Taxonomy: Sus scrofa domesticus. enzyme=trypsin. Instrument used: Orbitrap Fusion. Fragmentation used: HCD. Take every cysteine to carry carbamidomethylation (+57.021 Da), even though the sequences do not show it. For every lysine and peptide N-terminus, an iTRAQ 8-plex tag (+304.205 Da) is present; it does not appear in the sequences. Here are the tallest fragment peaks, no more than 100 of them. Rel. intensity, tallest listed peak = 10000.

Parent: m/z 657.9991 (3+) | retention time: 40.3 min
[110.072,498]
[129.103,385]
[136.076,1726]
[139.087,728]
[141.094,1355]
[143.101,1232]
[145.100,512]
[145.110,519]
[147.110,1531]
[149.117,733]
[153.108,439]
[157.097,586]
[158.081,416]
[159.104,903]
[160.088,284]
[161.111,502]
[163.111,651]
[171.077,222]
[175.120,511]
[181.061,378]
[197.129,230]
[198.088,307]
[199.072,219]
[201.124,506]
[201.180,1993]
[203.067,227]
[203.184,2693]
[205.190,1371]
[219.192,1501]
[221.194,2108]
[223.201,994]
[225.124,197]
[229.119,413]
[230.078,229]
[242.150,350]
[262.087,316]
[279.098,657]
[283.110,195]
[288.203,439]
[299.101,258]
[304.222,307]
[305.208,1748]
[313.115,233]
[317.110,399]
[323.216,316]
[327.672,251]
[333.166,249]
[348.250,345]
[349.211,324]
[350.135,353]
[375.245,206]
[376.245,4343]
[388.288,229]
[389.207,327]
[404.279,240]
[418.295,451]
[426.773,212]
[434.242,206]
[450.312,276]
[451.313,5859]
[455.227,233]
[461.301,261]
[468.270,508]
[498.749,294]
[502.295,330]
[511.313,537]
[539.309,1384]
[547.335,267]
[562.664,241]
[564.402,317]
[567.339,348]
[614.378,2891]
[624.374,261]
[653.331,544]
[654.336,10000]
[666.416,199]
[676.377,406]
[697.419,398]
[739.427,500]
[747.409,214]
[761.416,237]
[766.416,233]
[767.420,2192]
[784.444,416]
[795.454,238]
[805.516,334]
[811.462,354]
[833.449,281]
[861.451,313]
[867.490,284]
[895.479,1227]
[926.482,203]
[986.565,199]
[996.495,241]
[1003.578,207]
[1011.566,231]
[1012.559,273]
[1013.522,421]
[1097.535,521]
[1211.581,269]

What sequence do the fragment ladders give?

With m/z 657.9991 and charge 3+, the precursor has a neutral mass of 1970.975 Da.

y ladder as read from the C-terminus, with water plus a proton (19.018) as the base:
y1 451.313: +432.295 = K(+304.21)
y2 614.378: +163.065 = Y
y3 761.416: +147.038 = M(+15.99)
Last y ion to MH+: 1210.57 = a gap (residues unknown)

Beginning at a proton (1.007), read the b ions from the N-terminus:
b1 376.245: +375.238 = A with the terminal +304.21
b2 539.309: +163.064 = Y
b3 654.336: +115.027 = D
b4 767.420: +113.084 = L/I
b5 895.479: +128.059 = Q
b7 1097.535: +202.056 = perhaps D + S (order unknown)
b8 1211.581: +114.046 = N
From the last b ion to the whole peptide (MH+ - H2O): 742.39 = a gap (residues unknown)

What the steps support is AYDLQ<gap 202.056>NM(+15.99)YK; they leave the rest open. Mass does not tell L from I, so L stands for either.

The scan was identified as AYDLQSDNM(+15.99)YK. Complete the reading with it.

202.056 Da is SD, whose residues add up to 202.059.
Calculated mass 1970.987 Da; observed 1970.975 Da.

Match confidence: 99%
What each peak is: b3 at 654.336 | y1 at 451.313 | b1 at 376.245 | y2 at 614.378 | b4 at 767.420 | imm Y at 136.076 | b2 at 539.309 | b5 at 895.479 | int(YD) at 279.098 | a2 at 511.313 | b7 at 1097.535 | int(DL-CO) at 201.124 | a4 at 739.427 | y6-CH4SO at 1013.522 | int(DL) at 229.119 | int(SDN) at 317.110 | y3-CH4SO at 697.419 | y4-CH4SO at 811.462 | int(LQ) at 242.150 | a1 at 348.250 | b8 at 1211.581 | y3 at 761.416 | int(DN) at 230.078 | int(SD) at 203.067 | y5-CH4SO at 926.482